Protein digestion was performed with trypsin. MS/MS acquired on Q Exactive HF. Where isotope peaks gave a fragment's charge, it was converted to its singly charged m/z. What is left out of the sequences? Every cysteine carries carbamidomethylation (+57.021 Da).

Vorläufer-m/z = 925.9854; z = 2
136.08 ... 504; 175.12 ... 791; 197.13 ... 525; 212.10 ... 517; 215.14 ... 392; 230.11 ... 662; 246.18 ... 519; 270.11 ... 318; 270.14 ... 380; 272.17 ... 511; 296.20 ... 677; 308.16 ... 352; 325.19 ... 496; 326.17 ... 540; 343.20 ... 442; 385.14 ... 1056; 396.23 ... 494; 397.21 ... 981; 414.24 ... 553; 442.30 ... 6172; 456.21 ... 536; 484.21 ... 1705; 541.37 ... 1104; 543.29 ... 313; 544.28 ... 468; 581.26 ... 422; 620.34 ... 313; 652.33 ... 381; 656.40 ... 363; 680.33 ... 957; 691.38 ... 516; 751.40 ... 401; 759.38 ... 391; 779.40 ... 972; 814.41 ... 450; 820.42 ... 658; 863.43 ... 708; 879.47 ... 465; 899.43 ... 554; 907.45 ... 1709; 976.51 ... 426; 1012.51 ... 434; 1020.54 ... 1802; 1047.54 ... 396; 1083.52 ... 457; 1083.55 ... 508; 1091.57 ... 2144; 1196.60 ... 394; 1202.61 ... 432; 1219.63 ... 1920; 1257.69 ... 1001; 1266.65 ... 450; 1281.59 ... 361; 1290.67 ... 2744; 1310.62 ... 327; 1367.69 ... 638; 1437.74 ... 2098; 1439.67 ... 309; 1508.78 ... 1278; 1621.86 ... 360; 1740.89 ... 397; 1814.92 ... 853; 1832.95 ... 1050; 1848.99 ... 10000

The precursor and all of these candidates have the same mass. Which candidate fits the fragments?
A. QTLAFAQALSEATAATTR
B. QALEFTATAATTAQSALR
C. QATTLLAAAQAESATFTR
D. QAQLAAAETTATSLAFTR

A: QTLAFAQALSEATAATTR.

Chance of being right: 99%
Peak identities:
mz,ion
1290.67,y13
1091.57,y11
1437.74,y14
1219.63,y12
1020.54,y10
907.45,y9
1508.78,y15
397.21,b4-17
175.12,y1
230.11,b2
820.42,y8
414.24,b4
326.17,b3-17
212.10,b2-18
691.38,y7
325.19,b3-18
396.23,b4-18
544.28,b5-17
814.41,b8-17
343.20,b3
1202.61,y12-17
1621.86,y16
543.29,b5-18
620.34,y6